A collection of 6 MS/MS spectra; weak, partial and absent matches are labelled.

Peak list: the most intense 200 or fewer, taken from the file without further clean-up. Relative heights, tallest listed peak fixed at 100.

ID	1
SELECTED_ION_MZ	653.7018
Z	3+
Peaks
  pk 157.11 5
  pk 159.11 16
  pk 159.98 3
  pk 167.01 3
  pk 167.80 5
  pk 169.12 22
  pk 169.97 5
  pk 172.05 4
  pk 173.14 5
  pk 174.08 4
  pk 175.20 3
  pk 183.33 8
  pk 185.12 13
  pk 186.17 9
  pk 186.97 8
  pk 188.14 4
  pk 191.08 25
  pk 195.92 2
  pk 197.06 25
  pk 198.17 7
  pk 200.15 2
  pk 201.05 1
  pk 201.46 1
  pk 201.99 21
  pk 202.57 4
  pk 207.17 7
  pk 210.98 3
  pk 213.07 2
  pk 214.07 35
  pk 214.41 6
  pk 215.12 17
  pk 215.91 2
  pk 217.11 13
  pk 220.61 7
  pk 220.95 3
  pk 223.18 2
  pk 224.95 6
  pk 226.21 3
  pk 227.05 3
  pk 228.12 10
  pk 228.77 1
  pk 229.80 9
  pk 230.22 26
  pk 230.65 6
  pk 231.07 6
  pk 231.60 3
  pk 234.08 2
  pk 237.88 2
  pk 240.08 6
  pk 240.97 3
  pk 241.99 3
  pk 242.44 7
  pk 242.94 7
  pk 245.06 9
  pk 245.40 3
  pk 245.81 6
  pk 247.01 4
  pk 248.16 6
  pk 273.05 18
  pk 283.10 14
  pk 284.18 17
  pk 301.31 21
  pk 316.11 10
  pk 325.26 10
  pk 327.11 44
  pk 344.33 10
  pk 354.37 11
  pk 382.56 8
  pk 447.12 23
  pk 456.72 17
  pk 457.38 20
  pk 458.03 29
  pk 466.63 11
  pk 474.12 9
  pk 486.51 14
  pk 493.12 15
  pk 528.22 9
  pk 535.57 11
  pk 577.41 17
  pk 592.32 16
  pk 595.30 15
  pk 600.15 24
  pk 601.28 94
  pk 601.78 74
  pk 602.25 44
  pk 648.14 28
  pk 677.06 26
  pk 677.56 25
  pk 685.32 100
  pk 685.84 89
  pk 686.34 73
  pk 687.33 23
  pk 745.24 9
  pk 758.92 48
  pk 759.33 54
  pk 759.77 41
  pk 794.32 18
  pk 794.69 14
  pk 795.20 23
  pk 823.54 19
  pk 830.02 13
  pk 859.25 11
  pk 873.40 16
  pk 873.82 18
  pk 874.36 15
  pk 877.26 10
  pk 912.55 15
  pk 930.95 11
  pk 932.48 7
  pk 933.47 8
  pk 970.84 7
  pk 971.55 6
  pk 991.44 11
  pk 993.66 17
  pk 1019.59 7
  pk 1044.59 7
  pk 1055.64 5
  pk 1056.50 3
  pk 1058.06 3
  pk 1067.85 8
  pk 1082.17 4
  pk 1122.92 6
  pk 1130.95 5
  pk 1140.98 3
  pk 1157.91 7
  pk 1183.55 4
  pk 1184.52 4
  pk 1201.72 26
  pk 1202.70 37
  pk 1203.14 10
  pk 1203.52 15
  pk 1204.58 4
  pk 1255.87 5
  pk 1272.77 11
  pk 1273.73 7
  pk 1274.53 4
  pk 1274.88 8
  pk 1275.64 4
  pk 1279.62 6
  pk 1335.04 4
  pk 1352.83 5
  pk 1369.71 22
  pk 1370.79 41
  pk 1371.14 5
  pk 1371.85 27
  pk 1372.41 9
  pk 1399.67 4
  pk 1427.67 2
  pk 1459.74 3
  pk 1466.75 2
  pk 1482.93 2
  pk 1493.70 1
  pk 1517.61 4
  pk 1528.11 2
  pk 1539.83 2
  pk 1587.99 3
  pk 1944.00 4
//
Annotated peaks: 248.16: y(2), 677.56: y(6), 991.44: y(8), 1201.72: y(10), 601.28: y(10)^2, 1272.77: y(11), 1369.71: y(12), 685.32: y(12)^2, 457.38: y(12)^3, 759.33: y(13)^2, 1587.99: y(14), 794.32: y(14)^2, 830.02: y(15)^2, 873.82: y(16)^2, 930.95: y(17)^2, 214.07: b(2), 301.31: b(3), 230.22: y(2)-18, 592.32: y(10)-18^2, 197.06: b(2)-17, 283.10: b(3)-18, 284.18: b(3)-17, 273.05: a(3), 1273.73: y(11) isotope
Peptide call: VNSAAFPAPIEK[Carbamidomethyl]TISKTK, 0.50; or VNSAAFPAPIE[Carbamidomethyl]KTISKTK, 0.20; or VNSAAFPAPIEKTISK[Carbamidomethyl]TK, 0.05; or other, 0.25
Too few site-determining ions to place the modification firmly.

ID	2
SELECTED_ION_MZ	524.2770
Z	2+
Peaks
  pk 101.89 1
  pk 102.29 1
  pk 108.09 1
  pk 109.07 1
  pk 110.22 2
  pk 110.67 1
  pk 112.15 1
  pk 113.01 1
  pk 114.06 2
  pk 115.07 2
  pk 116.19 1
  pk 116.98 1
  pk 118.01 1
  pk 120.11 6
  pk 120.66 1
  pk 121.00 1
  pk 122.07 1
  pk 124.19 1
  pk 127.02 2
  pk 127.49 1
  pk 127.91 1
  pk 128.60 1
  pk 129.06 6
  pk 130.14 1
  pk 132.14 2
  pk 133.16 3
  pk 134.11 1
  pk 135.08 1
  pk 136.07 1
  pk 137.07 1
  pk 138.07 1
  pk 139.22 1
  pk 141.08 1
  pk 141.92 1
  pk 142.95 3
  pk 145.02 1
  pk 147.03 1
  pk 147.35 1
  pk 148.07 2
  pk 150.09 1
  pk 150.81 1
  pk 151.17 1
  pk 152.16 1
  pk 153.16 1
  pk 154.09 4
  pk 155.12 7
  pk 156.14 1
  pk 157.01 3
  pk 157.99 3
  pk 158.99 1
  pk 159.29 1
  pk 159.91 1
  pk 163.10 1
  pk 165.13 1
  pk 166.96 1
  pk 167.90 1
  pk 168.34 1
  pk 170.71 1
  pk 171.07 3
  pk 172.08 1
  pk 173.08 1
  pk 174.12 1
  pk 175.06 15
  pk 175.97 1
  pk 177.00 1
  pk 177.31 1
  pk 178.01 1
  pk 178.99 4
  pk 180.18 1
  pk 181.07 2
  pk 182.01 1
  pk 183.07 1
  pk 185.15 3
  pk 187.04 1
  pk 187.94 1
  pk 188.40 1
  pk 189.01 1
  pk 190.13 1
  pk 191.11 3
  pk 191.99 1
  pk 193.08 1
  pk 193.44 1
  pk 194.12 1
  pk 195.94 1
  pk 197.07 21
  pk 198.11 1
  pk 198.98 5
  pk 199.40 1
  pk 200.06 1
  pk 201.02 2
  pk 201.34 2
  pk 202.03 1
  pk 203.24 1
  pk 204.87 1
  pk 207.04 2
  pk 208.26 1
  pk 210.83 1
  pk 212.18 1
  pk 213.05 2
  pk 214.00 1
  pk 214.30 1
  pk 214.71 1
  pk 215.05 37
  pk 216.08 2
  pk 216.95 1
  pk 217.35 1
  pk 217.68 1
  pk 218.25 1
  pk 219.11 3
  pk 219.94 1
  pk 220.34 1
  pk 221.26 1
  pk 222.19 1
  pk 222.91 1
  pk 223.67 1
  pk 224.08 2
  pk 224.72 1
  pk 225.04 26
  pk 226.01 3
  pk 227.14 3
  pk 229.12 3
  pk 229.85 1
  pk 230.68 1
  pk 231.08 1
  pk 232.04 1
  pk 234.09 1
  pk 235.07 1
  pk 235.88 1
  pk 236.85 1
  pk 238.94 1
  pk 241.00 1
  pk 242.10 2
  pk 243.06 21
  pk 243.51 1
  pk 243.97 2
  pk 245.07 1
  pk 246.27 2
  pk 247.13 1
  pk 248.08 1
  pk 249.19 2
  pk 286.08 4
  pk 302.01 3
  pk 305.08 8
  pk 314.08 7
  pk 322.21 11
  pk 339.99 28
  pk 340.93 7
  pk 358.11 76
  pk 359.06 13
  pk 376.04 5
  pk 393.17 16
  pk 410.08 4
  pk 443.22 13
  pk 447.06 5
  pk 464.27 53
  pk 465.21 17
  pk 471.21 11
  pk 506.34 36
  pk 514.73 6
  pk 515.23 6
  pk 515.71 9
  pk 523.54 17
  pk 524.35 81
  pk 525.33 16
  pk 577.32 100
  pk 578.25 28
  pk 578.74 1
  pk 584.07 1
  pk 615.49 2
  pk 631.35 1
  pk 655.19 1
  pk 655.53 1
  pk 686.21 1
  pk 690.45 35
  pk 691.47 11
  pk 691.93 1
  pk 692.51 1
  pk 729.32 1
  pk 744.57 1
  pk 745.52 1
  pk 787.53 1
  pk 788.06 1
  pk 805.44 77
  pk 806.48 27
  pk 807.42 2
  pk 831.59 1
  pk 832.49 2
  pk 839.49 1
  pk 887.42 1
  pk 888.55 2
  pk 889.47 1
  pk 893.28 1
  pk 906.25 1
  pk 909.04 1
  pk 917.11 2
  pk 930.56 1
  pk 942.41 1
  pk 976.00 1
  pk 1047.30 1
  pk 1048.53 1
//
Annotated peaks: 175.06: y(1), 322.21: y(2), 393.17: y(3), 464.27: y(4), 577.32: y(5), 690.45: y(6), 805.44: y(7), 243.06: b(2), 358.11: b(3), 471.21: b(4), 157.01: y(1)-18, 305.08: y(2)-17, 888.55: y(8)-18, 225.04: b(2)-18, 339.99: b(3)-18, 215.05: a(2), 443.22: a(4), 515.23: precursor-18^2, 120.11: immonium F, 359.06: b(3) isotope, 465.21: y(4) isotope, 578.25: y(5) isotope, 691.47: y(6) isotope, 806.48: y(7) isotope, 889.47: y(8)-18 isotope
Peptide call: [Delta:H(2)C(2)]-DTDILAAFR, 0.85; or other, 0.15
Mods: an acetaldehyde adduct on the N-terminus | Order not fixed by the main ion series: D1-T2

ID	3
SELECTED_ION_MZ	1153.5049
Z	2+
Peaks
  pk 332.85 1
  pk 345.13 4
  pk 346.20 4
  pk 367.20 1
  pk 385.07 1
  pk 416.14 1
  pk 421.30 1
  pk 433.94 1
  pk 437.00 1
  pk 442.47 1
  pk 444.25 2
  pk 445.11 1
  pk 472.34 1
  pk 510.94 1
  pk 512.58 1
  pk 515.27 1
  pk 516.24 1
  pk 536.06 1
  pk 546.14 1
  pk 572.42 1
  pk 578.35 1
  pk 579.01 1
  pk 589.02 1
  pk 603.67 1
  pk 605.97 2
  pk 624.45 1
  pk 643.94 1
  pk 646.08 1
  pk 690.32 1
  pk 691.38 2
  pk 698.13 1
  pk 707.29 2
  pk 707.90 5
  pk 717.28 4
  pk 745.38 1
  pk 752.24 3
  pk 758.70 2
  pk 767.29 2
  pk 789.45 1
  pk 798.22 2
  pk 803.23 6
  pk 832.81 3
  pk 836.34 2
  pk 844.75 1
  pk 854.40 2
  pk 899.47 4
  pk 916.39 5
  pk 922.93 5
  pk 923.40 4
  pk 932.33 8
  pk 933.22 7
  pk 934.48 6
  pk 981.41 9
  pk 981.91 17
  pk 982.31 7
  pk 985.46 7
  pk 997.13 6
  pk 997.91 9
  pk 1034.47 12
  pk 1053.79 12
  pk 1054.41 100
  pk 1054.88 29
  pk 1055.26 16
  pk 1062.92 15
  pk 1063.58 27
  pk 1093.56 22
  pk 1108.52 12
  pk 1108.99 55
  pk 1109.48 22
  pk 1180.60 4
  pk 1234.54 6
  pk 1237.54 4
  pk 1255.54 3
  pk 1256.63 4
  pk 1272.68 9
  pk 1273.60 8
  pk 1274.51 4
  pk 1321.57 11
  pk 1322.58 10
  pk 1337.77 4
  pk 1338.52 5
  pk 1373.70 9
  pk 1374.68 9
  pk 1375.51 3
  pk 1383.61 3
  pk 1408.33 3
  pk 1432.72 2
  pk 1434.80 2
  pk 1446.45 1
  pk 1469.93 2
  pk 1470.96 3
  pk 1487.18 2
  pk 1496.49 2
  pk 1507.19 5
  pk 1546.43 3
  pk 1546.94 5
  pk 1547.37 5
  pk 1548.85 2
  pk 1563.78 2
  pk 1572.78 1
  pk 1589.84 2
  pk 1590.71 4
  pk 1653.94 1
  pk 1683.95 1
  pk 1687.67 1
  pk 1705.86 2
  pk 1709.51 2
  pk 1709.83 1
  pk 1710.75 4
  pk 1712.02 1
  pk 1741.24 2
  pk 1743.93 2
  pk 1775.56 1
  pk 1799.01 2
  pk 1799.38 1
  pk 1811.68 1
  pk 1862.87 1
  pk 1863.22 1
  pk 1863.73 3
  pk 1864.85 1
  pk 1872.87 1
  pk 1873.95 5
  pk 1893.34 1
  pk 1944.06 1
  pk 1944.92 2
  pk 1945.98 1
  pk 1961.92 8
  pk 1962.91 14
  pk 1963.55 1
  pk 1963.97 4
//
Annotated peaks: 717.28: y(6), 1034.47: y(9), 1234.54: y(11), 1321.57: y(12), 1434.80: y(13), 985.46: b(9), 1272.68: b(12), 1373.70: b(13), 1961.92: b(19), 916.39: y(8)-17, 1054.41: b(10)-18, 1255.54: b(12)-17, 1273.60: b(12) isotope, 1322.58: y(12) isotope, 1374.68: b(13) isotope
Peptide call: SSSTAYM[Oxidation]QLSSLTSEDSAVYY, 0.90
Mods: oxidation on M7 | Order not fixed by the main ion series: S1-Q8, S11-L12, S14-E15, D16-V19

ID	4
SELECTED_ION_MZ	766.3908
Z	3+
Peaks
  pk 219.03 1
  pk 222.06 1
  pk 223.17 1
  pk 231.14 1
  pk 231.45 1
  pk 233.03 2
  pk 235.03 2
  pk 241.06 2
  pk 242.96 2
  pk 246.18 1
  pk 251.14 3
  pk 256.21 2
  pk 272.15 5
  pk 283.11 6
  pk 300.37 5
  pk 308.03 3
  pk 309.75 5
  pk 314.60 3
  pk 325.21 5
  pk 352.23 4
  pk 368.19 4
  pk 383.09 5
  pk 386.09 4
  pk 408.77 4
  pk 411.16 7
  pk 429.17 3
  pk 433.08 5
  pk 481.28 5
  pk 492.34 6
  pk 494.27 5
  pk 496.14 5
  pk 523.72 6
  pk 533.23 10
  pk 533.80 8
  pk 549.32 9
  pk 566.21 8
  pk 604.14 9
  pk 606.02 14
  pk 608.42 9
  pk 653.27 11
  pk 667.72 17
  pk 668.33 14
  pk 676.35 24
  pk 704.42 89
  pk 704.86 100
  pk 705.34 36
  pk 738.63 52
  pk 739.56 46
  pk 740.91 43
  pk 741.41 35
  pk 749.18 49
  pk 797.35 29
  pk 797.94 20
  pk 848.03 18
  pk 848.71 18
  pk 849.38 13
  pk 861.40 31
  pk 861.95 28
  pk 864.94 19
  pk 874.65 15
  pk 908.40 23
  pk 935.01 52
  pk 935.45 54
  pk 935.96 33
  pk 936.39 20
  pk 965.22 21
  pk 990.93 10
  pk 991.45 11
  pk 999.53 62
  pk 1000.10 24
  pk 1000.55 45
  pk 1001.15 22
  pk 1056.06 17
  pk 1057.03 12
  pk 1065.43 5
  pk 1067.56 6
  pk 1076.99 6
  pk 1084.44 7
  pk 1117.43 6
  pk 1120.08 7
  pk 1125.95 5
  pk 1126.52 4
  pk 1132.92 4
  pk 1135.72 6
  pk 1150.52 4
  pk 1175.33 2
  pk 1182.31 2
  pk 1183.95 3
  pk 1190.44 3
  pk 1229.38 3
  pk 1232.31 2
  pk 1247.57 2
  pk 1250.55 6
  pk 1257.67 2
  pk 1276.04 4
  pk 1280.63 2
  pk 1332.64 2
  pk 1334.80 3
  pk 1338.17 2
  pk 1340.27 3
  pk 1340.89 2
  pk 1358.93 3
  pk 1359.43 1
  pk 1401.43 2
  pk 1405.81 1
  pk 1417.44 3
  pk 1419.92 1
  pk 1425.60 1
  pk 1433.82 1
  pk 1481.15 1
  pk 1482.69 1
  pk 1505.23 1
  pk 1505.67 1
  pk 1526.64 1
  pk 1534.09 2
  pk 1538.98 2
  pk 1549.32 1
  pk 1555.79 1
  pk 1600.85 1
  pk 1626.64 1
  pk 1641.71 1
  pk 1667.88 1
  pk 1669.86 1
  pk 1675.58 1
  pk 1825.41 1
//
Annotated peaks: 368.19: y(6)^2, 740.91: y(12)^2, 797.35: y(13)^2, 861.40: y(14)^2, 935.45: y(15)^2, 999.53: y(16)^2, 1056.06: y(17)^2, 704.86: y(17)^3, 429.17: b(4), 1247.57: b(11), 533.23: y(4)-18, 411.16: b(4)-18, 864.94: b(15)-18^2, 272.15: a(3), 667.72: y(11)-18^2 or y(11)-17^2, 676.35: y(11)^2 or a(6), 990.93: y(16)-18^2 or y(16)-17^2
Peptide call: ADLEM[Oxidation]QIESLTE[Carbamidomethyl]ELAYLKK, 0.35; or ADLEM[Oxidation]QIESLTEELAYLK[Carbamidomethyl]K, 0.20; or ADLEM[Oxidation]QIESLTEE[Carbamidomethyl]LAYLKK, 0.10; or other, 0.35
Too few site-determining ions to place the modification firmly.

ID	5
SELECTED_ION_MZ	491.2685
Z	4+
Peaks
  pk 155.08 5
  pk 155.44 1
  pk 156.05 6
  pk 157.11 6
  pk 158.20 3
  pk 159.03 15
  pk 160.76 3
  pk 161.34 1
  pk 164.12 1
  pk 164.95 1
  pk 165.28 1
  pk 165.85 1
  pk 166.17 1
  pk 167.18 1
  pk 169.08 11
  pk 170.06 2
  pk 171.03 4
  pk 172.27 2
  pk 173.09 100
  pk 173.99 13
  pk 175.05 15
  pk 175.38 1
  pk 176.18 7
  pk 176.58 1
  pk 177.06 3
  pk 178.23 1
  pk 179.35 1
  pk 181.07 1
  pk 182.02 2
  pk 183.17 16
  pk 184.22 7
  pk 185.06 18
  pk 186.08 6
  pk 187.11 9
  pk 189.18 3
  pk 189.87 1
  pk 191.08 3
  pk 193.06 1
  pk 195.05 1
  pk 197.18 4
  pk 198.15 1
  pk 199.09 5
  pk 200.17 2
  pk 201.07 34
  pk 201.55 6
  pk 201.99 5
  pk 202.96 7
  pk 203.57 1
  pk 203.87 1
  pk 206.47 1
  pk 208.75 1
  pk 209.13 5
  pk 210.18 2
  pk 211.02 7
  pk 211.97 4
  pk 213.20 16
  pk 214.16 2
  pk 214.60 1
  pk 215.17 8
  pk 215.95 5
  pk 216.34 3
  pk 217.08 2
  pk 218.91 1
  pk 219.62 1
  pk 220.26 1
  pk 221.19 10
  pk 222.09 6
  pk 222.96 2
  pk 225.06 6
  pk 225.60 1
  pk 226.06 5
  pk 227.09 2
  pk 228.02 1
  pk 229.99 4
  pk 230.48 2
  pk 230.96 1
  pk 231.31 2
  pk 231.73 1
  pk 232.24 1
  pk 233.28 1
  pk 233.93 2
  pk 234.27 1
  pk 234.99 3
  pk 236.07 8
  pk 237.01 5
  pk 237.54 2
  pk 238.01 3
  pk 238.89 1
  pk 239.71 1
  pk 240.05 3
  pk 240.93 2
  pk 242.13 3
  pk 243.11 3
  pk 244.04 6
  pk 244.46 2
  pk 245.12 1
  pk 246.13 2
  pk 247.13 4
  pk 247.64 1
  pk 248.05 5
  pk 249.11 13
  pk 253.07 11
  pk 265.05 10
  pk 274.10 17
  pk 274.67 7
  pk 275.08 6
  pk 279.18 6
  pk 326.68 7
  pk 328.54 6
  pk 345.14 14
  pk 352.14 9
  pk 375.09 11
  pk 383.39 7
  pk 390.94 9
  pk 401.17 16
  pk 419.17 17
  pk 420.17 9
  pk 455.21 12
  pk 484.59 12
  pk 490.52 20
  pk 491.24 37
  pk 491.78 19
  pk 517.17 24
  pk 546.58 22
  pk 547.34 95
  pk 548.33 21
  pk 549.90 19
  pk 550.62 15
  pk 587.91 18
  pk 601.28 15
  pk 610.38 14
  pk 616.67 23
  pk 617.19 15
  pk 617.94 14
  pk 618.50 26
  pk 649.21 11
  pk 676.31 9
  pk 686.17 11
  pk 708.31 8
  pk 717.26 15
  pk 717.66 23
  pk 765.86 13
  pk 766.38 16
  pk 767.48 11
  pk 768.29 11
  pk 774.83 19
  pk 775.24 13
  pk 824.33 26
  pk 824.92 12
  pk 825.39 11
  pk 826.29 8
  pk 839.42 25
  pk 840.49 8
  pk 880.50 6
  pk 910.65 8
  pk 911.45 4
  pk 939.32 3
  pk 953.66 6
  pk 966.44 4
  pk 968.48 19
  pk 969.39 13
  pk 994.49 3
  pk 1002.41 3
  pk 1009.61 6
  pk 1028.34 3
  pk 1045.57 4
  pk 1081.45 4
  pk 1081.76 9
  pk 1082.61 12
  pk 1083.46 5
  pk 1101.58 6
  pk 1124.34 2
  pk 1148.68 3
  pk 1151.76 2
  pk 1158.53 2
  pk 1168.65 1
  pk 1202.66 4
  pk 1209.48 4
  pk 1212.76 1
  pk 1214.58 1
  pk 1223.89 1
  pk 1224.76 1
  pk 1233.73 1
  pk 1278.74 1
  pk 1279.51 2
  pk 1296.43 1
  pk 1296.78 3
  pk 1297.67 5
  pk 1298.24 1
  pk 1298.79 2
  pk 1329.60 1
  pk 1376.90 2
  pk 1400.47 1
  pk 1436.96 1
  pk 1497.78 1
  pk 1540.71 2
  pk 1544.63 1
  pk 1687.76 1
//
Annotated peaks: 547.34: y(4), 676.31: y(5), 839.42: y(6), 968.48: y(7), 1081.76: y(8), 1296.78: y(10), 649.21: y(10)^2, 717.66: y(11)^2, 774.83: y(12)^2, 517.17: y(12)^3, 824.33: y(13)^2, 587.91: y(14)^3, 201.07: b(2), 880.50: b(8), 375.09: b(10)^3, 183.17: b(2)-18, 173.09: a(2), 548.33: y(4) isotope, 840.49: y(6) isotope, 969.39: y(7) isotope
Peptide call: LSLVDHSKIEYEPFRK picked at isotope +1, 0.99
Mods: none | Order not fixed by the main ion series: L1-S2, S7-K8, P13-K16

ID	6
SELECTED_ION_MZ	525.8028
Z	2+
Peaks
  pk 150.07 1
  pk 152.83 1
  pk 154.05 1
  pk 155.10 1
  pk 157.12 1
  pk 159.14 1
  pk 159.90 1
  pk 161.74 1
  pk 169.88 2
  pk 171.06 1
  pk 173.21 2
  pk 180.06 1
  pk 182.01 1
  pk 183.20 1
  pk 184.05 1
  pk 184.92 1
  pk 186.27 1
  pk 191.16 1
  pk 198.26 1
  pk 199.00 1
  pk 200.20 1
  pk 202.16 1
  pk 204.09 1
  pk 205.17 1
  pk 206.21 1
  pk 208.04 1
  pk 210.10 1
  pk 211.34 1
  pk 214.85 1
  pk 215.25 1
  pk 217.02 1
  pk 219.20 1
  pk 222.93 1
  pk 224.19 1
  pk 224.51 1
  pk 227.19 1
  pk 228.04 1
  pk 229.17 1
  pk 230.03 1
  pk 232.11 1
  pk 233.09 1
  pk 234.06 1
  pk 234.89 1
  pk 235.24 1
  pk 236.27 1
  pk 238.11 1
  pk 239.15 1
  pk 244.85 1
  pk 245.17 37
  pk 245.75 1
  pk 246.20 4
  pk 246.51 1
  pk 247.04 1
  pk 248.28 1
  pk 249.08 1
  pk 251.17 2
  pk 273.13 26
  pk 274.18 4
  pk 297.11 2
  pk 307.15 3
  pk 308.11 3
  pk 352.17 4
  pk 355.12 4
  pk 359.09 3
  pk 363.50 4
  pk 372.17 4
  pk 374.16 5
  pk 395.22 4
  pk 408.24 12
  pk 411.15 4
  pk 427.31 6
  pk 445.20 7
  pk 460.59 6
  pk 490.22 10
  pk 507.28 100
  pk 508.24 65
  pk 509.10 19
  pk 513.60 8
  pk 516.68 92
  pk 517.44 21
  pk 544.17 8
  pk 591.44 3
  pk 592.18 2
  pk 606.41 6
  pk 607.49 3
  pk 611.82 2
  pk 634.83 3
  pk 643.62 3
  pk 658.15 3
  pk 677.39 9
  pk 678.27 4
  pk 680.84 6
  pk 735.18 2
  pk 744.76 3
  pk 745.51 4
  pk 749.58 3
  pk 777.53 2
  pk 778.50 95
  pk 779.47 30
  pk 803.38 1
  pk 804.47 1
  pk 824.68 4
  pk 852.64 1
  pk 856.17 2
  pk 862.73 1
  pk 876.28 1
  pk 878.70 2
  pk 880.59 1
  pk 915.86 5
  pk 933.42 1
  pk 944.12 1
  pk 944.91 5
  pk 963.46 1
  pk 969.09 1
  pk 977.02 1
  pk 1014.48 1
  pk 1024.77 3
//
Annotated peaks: 408.24: y(4), 507.28: y(5), 606.41: y(6), 677.39: y(7), 778.50: y(8), 273.13: b(2), 374.16: b(3), 445.20: b(4), 544.17: b(5), 490.22: y(5)-17, 427.31: b(4)-18, 245.17: a(2), 516.68: precursor-18^2, 607.49: y(6) isotope, 678.27: y(7) isotope, 779.47: y(8) isotope
Peptide call: [Delta:H(2)C(2)]-FVTAVVGFGK, 0.85; or other, 0.15
Mods: an acetaldehyde adduct on the N-terminus | Protein match: Small ribosomal subunit protein eS30z/eS30y/eS30x (RPS30A, P49689) | Species: Arabidopsis thaliana | Order not fixed by the main ion series: F1-V2, G7-K10

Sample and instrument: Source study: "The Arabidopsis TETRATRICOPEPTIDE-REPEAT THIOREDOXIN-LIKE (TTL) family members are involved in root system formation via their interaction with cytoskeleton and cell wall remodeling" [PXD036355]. This one is from Arabidopsis thaliana. The digesting enzyme was trypsin. Instrument used: Orbitrap Fusion. The fragment scans are low resolution (about ±0.5 m/z).